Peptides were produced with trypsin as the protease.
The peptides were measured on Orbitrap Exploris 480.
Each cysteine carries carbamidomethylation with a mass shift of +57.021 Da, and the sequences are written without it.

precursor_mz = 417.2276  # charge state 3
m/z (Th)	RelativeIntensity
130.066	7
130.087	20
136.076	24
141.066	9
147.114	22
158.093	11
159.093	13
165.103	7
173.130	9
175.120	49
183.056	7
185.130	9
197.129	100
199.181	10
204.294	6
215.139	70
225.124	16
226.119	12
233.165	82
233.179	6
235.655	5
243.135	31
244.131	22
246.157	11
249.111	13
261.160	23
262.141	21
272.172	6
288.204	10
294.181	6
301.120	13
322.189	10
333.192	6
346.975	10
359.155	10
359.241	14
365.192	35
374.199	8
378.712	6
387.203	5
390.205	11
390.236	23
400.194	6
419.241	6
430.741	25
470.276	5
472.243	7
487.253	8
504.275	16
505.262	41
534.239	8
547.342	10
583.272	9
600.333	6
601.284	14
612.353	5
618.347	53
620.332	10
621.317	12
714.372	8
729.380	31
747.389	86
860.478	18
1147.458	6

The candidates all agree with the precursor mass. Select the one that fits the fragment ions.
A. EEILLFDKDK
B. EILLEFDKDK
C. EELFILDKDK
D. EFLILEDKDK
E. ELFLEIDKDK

Choose E, ELFLEIDKDK. b and y ions matched in the spectrum: 4 for A, 6 for B, 5 for C, 9 for D and 12 for E.

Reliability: 99%
Peak labels: {"y6": 747.389, "int LF-CO": 233.165, "a2": 215.139, "y5": 618.347, "y4": 505.262, "y6-H2O²⁺": 365.192, "b2": 243.135, "y6-H2O": 729.380, "y7²⁺": 430.741, "y3": 390.236, "int LF": 261.160, "y1": 147.114, "y2-H2O": 244.131, "y2": 262.141, "y1-NH3": 130.087, "y7": 860.478, "y8²⁺": 504.275, "b2-H2O": 225.124, "b3": 390.205, "int DKD": 359.155, "y4-H2O": 487.253, "y6²⁺": 374.199, "int IDKD": 472.243, "y5-H2O": 600.333}